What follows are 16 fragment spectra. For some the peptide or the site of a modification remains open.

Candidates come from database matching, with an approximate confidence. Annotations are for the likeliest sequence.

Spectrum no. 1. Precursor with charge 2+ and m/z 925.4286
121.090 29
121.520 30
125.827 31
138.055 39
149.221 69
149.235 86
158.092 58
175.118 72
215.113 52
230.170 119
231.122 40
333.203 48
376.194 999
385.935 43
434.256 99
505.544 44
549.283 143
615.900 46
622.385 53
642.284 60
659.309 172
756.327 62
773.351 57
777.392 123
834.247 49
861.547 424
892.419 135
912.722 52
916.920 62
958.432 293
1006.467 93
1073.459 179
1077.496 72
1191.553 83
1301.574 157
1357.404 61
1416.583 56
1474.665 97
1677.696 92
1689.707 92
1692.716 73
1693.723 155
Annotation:
y4: 376.194
y10: 958.432
y11: 1073.459
y7: 659.309
y13: 1301.574
b2: 549.283
b5: 892.419
b4: 777.392
b1: 434.256
b11: 1474.665
b6: 1006.467
b8: 1191.553
y1: 175.118
b7: 1077.496
y8-17: 756.327
precursor-17^2: 916.920
y7-17: 642.284
y1-17: 158.092
y8: 773.351
y14: 1416.583
y2-17: 215.113
Proposed sequence: (+304.21)-EDLDDNANPAN(+0.98)GSGR
Est. probability: 99%

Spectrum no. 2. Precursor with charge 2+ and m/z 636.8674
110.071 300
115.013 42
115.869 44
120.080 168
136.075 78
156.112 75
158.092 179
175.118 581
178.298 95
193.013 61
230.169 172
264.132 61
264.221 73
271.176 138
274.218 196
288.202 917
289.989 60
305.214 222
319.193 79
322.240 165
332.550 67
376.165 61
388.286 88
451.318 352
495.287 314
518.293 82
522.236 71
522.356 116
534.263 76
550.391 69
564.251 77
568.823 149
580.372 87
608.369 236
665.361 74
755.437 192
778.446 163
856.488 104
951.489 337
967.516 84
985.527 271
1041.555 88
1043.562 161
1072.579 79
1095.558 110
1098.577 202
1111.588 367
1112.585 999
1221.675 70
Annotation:
y2: 288.202
y1: 175.118
b1: 495.287
b5: 985.527
b2: 608.369
whole tag: 305.214
b3: 755.437
y1-17: 158.092
immonium F: 120.080
y6: 778.446
y2-17: 271.176
b4: 856.488
a2: 580.372
b5-18: 967.516
y4: 518.293
y5: 665.361
Proposed sequence: (+304.21)-W(+3.99)LFTEIR
Est. probability: 90%

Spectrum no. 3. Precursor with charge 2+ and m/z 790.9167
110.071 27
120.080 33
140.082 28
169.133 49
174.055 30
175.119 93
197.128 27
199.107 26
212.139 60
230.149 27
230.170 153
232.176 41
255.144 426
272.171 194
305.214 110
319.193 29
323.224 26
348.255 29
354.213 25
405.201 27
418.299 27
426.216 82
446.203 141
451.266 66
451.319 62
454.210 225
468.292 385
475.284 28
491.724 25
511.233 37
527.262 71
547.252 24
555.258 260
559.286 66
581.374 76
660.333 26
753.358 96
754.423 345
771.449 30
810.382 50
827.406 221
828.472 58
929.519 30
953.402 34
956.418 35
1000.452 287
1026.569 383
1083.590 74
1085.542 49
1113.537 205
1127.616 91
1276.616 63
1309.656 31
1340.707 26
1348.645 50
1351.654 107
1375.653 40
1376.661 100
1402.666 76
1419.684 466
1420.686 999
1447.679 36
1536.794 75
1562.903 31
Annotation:
y2-17: 255.144
y4: 468.292
y9: 1026.569
y6-17: 754.423
b6: 1000.452
b2: 555.258
b1: 454.210
b7: 1113.537
y2: 272.171
internal PTGW[+3.9949]: 446.203
whole tag: 305.214
b4: 753.358
y1: 175.119
y10: 1127.616
a1: 426.216
y5: 581.374
a2: 527.262
y4-17: 451.266
internal PTGW[+3.9949]I: 559.286
y7: 828.472
b5: 810.382
internal PV-28: 169.133
a7: 1085.542
b9: 1309.656
y6: 771.449
y8: 929.519
internal PV: 197.128
internal TP: 199.107
y3-17: 354.213
Proposed sequence: [+304.2071]-C[+45.9877]TPTGW[+3.9949]IPVPR
Est. probability: 40%
Could also be: something unlisted, probability 60%

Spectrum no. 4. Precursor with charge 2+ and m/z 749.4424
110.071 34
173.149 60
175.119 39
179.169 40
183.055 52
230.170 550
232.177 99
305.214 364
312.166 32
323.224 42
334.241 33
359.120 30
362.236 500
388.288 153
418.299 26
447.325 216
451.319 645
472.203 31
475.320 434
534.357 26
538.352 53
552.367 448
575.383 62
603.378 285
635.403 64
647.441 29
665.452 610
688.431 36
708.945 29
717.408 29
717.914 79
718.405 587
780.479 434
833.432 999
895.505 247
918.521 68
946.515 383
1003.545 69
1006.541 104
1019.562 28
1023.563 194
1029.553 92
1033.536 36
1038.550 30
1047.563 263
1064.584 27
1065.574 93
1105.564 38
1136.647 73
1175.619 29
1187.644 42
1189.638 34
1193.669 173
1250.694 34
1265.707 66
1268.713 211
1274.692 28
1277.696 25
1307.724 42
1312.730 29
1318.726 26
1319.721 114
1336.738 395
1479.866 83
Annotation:
b5: 833.432
y1: 451.319
y3: 665.452
b4: 718.405
b1: 362.236
y2: 552.367
b2: 475.320
y4: 780.479
b6: 946.515
whole tag: 305.214
b3: 603.378
b7: 1047.563
y5: 895.505
a2: 447.325
y6: 1023.563
y6-17: 1006.541
b7-18: 1029.553
y7: 1136.647
a6: 918.521
a3: 575.383
a1: 334.241
internal IQN(+0.98)D: 472.203
internal QN(+0.98)D: 359.120
y3-18: 647.441
a7: 1019.562
y2-18: 534.357
Proposed sequence: (+304.21)-GIQN(+0.98)DLTK(+304.21)
Est. probability: 99%

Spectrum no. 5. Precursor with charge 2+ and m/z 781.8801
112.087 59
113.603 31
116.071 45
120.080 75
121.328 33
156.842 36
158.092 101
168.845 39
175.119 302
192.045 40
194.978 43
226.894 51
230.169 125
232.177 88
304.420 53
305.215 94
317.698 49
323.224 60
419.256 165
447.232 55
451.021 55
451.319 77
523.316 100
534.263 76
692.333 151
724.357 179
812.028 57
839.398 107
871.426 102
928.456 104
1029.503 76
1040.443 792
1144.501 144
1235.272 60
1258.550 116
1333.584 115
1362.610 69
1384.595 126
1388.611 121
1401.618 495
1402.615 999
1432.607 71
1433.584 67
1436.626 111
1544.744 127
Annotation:
y9-17: 1040.443
y1: 175.119
b3: 724.357
b1: 419.256
y7: 692.333
y10: 1144.501
y8: 839.398
b5: 928.456
b4: 871.426
y1-17: 158.092
whole tag: 305.215
y5: 534.263
b6: 1029.503
immonium F: 120.080
immonium R-17: 112.087
y4: 447.232
Proposed sequence: (+304.21)-NSW(+31.99)FGTSGSQR
Est. probability: 90%

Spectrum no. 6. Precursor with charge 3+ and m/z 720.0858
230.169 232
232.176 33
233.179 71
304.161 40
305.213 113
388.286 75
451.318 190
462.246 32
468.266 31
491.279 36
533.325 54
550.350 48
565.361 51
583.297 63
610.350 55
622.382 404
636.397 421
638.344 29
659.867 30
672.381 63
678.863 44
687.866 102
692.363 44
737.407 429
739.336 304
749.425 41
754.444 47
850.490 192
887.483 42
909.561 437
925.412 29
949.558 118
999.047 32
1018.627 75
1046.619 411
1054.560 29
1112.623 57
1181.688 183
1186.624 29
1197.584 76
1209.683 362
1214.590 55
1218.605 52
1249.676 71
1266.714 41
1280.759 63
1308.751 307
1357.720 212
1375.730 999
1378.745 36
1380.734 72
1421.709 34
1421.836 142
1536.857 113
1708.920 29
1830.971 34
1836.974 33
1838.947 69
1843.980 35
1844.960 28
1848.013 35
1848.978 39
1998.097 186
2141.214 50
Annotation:
b3: 909.561
y4: 737.407
b4: 1046.619
y3: 622.382
b5: 1209.683
b6: 1308.751
y5: 850.490
y1: 451.318
a5: 1181.688
b7: 1421.836
y6: 949.558
whole tag: 305.213
b8: 1536.857
a4: 1018.627
y8: 1249.676
a6: 1280.759
y7: 1112.623
y2: 565.361
Proposed sequence: (+304.21)-K(+304.21)GDHYVLN(+0.98)GNK(+304.21)
Est. probability: 99%

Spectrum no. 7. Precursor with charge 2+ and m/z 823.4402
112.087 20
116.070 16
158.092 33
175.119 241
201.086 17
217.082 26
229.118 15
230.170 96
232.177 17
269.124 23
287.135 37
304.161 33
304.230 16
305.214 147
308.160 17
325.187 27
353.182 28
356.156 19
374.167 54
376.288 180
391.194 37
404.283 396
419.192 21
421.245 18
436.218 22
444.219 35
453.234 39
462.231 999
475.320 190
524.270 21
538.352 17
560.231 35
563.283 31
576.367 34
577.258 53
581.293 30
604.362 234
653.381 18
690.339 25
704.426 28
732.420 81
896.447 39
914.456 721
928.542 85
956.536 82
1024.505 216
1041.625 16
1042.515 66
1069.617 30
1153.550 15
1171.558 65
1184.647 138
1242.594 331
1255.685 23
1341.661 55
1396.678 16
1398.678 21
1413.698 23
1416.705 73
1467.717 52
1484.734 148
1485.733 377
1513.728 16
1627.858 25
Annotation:
y4: 462.231
y8: 914.456
b1: 404.283
y11: 1242.594
y1: 175.119
b3: 604.362
y9-18: 1024.505
b2: 475.320
a1: 376.288
whole tag: 305.214
b8: 1184.647
a6: 928.542
b6: 956.536
b4: 732.420
y9: 1042.515
y10: 1171.558
y3-17: 374.167
y5: 577.258
internal E(-18.01)LLD: 453.234
y8-18: 896.447
y3: 391.194
y2-17: 287.135
y4-18: 444.219
y5-17: 560.231
a3: 576.367
y1-17: 158.092
y2: 304.161
b7: 1069.617
a4: 704.426
internal QE(-18.01)L: 353.182
internal SE: 217.082
y6: 690.339
b9: 1255.685
immonium R-17: 112.087
internal AE: 201.086
a7: 1041.625
internal LD: 229.118
y10-18: 1153.550
Proposed sequence: (+304.21)-VAEQE(-18.01)LLDASER
Est. probability: 90%

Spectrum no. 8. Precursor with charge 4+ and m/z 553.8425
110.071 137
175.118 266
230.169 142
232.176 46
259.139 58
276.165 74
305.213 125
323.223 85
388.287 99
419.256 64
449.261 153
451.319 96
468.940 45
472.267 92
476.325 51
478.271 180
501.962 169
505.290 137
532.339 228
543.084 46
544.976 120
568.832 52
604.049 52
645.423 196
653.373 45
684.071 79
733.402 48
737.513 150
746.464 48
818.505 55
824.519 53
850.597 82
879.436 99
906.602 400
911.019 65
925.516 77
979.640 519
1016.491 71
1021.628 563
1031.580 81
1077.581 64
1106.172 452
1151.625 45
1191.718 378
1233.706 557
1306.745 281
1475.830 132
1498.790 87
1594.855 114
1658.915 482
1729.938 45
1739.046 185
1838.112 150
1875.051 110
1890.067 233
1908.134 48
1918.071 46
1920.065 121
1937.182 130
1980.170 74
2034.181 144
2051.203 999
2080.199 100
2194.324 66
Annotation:
y6: 1021.628
y8: 1233.706
b3: 979.640
y5: 906.602
b5: 1191.718
b6: 1306.745
y1: 175.118
b7: 1739.046
b8: 1838.112
b1: 737.513
y10: 1475.830
b9: 1937.182
whole tag: 305.213
b2: 850.597
y2: 276.165
y2-17: 259.139
y7^2: 568.832
Proposed sequence: (+304.21)-K(+304.21)LEPN(+0.98)DK(+304.21)VVTR
Est. probability: 99%

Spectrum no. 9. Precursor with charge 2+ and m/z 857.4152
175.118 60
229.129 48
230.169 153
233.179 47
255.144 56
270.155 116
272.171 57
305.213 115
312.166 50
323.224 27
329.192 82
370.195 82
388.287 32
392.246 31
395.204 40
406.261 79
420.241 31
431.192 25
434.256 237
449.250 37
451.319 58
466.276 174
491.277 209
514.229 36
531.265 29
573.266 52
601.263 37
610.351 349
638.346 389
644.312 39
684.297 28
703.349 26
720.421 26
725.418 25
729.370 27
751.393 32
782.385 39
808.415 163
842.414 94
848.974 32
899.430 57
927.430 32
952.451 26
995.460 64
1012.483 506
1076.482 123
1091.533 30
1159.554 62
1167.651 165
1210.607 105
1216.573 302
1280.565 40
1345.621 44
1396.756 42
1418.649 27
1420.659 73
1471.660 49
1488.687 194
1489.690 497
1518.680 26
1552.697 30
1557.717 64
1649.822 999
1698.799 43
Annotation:
y10-64: 1012.483
b3: 638.346
a3: 610.351
y12-64: 1216.573
b1: 434.256
b2: 491.277
b5: 808.415
y10: 1076.482
whole tag: 305.213
y8-64: 842.414
y3: 329.192
a1: 406.261
y11-64: 1159.554
y1: 175.118
y2: 272.171
y9-64: 899.430
y2-17: 255.144
y3-17: 312.166
y12: 1280.565
internal P(+15.99)GP(+15.99)P(+15.99)GF: 601.263
b4: 751.393
b8: 1091.533
y7-64: 729.370
internal FP(+15.99)GP(+15.99): 431.192
Proposed sequence: (+304.21)-EGFP(+15.99)GP(+15.99)P(+15.99)GFM(+15.99)GPR
Est. probability: 75%
Could also be: something unlisted, probability 25%

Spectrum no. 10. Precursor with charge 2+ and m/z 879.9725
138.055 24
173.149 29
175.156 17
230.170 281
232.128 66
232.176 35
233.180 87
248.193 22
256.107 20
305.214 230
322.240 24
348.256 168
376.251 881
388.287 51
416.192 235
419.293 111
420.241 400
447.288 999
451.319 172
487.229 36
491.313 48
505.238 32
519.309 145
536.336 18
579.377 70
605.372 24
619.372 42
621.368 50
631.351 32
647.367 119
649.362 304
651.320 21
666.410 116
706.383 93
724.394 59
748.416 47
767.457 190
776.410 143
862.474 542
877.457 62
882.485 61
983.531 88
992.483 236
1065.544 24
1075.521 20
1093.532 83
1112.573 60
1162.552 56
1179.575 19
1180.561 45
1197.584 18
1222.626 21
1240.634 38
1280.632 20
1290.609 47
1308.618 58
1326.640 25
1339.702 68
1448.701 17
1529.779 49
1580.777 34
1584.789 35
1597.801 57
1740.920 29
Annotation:
b1: 420.241
b6: 992.483
whole tag: 305.214
y4: 767.457
y1: 451.319
b2: 519.309
b4: 776.410
b3: 647.367
y3: 666.410
y6: 983.531
b7: 1093.532
y2: 579.377
y9: 1339.702
b5: 877.457
y5: 882.485
y7: 1112.573
b9: 1308.618
b8-18: 1162.552
a2: 491.313
b9-18: 1290.609
a4: 748.416
b8: 1180.561
a3: 619.372
y8: 1240.634
a7: 1065.544
y8-18: 1222.626
b7-18: 1075.521
a9: 1280.632
Proposed sequence: (+304.21)-DVQETDTSQK(+304.21)
Est. probability: 99%

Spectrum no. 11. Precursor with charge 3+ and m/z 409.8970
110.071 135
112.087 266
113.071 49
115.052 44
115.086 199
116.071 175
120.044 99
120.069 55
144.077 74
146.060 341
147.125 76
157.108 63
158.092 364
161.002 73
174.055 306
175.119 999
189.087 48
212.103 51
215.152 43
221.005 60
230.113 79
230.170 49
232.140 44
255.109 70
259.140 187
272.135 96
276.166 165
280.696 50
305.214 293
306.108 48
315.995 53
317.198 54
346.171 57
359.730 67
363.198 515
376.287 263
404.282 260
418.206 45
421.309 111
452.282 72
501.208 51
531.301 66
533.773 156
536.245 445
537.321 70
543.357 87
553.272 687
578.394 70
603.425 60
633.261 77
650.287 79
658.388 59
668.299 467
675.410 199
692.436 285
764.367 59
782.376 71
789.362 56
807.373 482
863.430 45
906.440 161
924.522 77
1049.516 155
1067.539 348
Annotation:
y1: 175.119
y4: 553.272
y3: 363.198
y6-17: 807.373
y5: 668.299
y4-17: 536.245
y1-17: 158.092
whole tag: 305.214
immonium R-17: 112.087
a1: 376.287
b1: 404.282
b3: 675.410
y2-17: 259.140
y2: 276.166
internal RD: 272.135
b2-17: 543.357
y5-18: 650.287
y1-18: 157.108
b3-17: 658.388
y3-17: 346.171
b2^2: 280.696
internal ST: 189.087
internal DW(+3.99): 306.108
Proposed sequence: (+304.21)-VRDW(+3.99)STR
Est. probability: 90%

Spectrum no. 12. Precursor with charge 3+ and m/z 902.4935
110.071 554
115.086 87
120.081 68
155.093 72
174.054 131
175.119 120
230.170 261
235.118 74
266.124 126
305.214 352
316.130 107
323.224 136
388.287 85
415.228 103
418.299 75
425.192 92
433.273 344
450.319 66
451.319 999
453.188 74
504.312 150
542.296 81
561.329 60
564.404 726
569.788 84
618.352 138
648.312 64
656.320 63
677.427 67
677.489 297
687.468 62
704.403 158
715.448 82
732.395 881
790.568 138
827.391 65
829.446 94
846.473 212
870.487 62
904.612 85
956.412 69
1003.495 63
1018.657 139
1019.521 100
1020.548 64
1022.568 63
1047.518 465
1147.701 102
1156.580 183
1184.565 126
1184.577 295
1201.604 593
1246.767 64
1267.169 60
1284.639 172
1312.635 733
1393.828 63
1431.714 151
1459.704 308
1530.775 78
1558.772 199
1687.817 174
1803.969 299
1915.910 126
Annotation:
y1: 451.319
b5: 732.395
b9: 1312.635
y2: 564.404
immonium H: 110.071
b7: 1047.518
whole tag: 305.214
b1: 433.273
b10: 1459.704
y3: 677.489
b8: 1184.577
b11: 1558.772
a8: 1156.580
b12: 1687.817
a9: 1284.639
a5: 704.403
a10: 1431.714
b2: 504.312
y6: 1018.657
y4: 790.568
b4: 618.352
b14: 1915.910
internal HQ: 266.124
internal PW(+31.99): 316.130
y7: 1147.701
a7: 1019.521
b6: 829.446
y5: 904.612
a11: 1530.775
internal PW(+31.99)H: 453.188
immonium F: 120.081
b9-17^2: 648.312
y8: 1246.767
y9: 1393.828
b3: 561.329
Proposed sequence: (+304.21)-QAGGNPW(+31.99)HQFVENNLILK(+304.21)
Est. probability: 90%

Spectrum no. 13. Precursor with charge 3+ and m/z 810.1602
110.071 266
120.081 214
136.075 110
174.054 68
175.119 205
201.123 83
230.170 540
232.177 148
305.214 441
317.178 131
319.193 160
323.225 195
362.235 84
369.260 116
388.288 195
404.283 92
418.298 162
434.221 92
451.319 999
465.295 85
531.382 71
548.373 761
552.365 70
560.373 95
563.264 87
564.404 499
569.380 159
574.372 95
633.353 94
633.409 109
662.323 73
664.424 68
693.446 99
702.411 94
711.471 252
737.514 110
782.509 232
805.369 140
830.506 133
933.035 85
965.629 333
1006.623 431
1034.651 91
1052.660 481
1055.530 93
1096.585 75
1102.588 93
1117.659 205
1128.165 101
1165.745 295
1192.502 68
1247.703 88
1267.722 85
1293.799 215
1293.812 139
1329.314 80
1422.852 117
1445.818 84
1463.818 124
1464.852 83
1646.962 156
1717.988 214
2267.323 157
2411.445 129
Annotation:
y1: 451.319
y2: 564.404
b4: 1052.660
whole tag: 305.214
y6: 1006.623
b3: 965.629
b5: 1165.745
y3: 711.471
y4: 782.509
b6: 1293.799
b10: 1717.988
immonium F: 120.081
y7-18: 1117.659
b9: 1646.962
b7: 1422.852
b1^2: 369.260
b1: 737.514
b5-18^2: 574.372
b4-18: 1034.651
b11^2: 933.035
y10-18: 1445.818
internal SL: 201.123
Proposed sequence: (+304.21)-K(+304.21)VESLQEE(-18.01)IAFLK(+304.21)
Est. probability: 85%
Could also be: something unlisted, probability 15%

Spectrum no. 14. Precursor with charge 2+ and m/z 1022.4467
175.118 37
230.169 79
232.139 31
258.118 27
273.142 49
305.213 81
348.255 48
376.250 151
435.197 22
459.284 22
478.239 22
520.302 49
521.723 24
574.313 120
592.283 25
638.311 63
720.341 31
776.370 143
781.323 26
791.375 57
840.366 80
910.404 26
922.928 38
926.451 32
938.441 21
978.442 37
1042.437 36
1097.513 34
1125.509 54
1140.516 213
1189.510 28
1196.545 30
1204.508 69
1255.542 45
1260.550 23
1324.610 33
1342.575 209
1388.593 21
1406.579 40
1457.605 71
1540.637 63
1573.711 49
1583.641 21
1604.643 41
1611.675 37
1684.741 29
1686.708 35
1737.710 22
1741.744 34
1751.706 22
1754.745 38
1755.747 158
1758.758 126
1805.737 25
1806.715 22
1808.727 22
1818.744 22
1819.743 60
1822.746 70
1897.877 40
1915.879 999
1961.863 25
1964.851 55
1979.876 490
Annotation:
b1: 376.250
whole tag: 305.213
y7-64: 791.375
a1: 348.255
y13-64: 1604.643
y1: 175.118
b6: 1042.437
y2: 232.139
y6-64: 720.341
b7: 1189.510
y5-64: 592.283
b8: 1260.550
y4-64: 478.239
b9: 1388.593
y8-64: 938.441
Proposed sequence: (+304.21)-AMDSDW(+31.99)FAQNYM(+15.99)GR
Est. probability: 20%
Could also be: (+304.21)-AM(+31.99)DSDWFAQNYM(+15.99)GR, probability 20%; something unlisted, probability 60%
Positional isomers that this scan does not fully resolve.

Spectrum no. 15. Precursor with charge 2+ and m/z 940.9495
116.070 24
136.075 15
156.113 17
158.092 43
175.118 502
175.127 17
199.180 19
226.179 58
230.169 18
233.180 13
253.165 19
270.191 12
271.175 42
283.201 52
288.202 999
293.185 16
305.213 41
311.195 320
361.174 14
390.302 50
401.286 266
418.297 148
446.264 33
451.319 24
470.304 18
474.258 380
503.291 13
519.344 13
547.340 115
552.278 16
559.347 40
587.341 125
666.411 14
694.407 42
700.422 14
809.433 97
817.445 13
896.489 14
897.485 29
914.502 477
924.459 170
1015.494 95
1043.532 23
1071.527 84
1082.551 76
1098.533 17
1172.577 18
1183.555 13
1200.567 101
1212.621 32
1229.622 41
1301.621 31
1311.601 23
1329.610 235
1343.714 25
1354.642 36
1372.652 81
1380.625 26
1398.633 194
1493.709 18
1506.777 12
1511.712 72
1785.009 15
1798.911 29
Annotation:
y2: 288.202
y1: 175.118
y3: 401.286
b8: 1329.610
b5: 924.459
b1: 418.297
b2: 547.340
b7: 1200.567
b4: 809.433
b6: 1071.527
a1: 390.302
y1-17: 158.092
y2-17: 271.175
b3: 694.407
whole tag: 305.213
a8: 1301.621
b8-18: 1311.601
a6: 1043.532
a7: 1172.577
a3: 666.411
a2: 519.344
y2-18: 270.191
Proposed sequence: [+304.2071]-IEFDDFEEC[+45.9877]LLR via the M+2 peak
Est. probability: 90%

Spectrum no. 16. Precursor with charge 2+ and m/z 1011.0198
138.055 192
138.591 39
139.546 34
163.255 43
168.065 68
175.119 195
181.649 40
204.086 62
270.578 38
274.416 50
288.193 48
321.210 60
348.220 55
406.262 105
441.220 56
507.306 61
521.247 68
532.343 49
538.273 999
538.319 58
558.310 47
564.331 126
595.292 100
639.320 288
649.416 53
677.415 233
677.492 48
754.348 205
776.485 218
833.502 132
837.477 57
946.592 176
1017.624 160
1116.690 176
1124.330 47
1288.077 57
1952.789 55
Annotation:
y4: 538.273
y5: 639.320
b4: 677.415
b5: 776.485
y6: 754.348
y1: 175.119
b7: 946.592
b9: 1116.690
b8: 1017.624
b6: 833.502
b3: 564.331
b1: 406.262
y4-17: 521.247
b2: 507.306
y3: 441.220
a4: 649.416
Proposed sequence: [+304.2071]-TTGLVGLAVC[+45.9877]DTPHER via the M+2 peak
Est. probability: 90%

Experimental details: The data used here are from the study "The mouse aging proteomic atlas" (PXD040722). Biological source: Mus musculus. The digestion used trypsin. Data were collected on Orbitrap Fusion Lumos.